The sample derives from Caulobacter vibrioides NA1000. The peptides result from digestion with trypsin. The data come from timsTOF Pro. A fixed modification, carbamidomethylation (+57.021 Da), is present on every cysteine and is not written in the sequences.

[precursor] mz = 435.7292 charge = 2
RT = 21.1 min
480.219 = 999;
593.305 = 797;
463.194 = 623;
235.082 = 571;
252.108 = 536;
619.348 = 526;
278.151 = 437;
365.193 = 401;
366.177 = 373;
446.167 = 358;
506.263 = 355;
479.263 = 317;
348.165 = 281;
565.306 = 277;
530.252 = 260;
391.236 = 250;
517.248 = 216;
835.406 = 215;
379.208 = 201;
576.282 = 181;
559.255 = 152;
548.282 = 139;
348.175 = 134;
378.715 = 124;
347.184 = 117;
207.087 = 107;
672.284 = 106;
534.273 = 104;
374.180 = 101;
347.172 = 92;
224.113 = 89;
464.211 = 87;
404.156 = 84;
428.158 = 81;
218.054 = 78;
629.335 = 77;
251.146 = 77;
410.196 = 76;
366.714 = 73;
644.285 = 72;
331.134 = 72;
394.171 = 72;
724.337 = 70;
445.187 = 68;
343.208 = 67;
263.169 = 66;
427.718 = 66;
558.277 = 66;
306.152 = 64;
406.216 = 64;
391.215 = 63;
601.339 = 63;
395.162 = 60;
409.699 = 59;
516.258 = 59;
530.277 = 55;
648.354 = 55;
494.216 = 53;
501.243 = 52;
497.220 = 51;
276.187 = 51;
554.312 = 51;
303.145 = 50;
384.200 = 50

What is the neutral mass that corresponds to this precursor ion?
Result 869.444 Da; calc: (m/z − 1.00728) × 2.

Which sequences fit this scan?
NHLDIMK [near certain]

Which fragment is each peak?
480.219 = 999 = b4+;
593.305 = 797 = b5+;
463.194 = 623 = b4-NH3+;
235.082 = 571 = b2-NH3+;
252.108 = 536 = b2+;
619.348 = 526 = y5+;
278.151 = 437 = y2+;
365.193 = 401 = b3+;
366.177 = 373 = int. HLD;
446.167 = 358 = n/a;
506.263 = 355 = y4+;
479.263 = 317 = int. HLDI;
348.165 = 281 = b3-NH3+;
565.306 = 277 = a5+;
530.252 = 260 = n/a;
391.236 = 250 = y3+;
517.248 = 216 = n/a;
835.406 = 215 = n/a;
379.208 = 201 = n/a;
576.282 = 181 = b5-NH3+;
559.255 = 152 = n/a;
548.282 = 139 = n/a;
348.175 = 134 = n/a;
378.715 = 124 = n/a;
347.184 = 117 = b3-H2O+;
207.087 = 107 = n/a;
672.284 = 106 = n/a;
534.273 = 104 = n/a;
374.180 = 101 = n/a;
347.172 = 92 = n/a;
224.113 = 89 = a2+;
464.211 = 87 = n/a;
404.156 = 84 = n/a;
428.158 = 81 = n/a;
218.054 = 78 = n/a;
629.335 = 77 = n/a;
251.146 = 77 = n/a;
410.196 = 76 = n/a;
366.714 = 73 = n/a;
644.285 = 72 = n/a;
331.134 = 72 = n/a;
394.171 = 72 = n/a;
724.337 = 70 = b6+;
445.187 = 68 = n/a;
343.208 = 67 = n/a;
263.169 = 66 = n/a;
427.718 = 66 = n/a;
558.277 = 66 = n/a;
306.152 = 64 = n/a;
406.216 = 64 = n/a;
391.215 = 63 = n/a;
601.339 = 63 = y5-H2O+;
395.162 = 60 = n/a;
409.699 = 59 = n/a;
516.258 = 59 = n/a;
530.277 = 55 = n/a;
648.354 = 55 = n/a;
494.216 = 53 = n/a;
501.243 = 52 = n/a;
497.220 = 51 = n/a;
276.187 = 51 = n/a;
554.312 = 51 = n/a;
303.145 = 50 = n/a;
384.200 = 50 = n/a

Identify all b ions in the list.
b2, b3, b4, b5 and b6.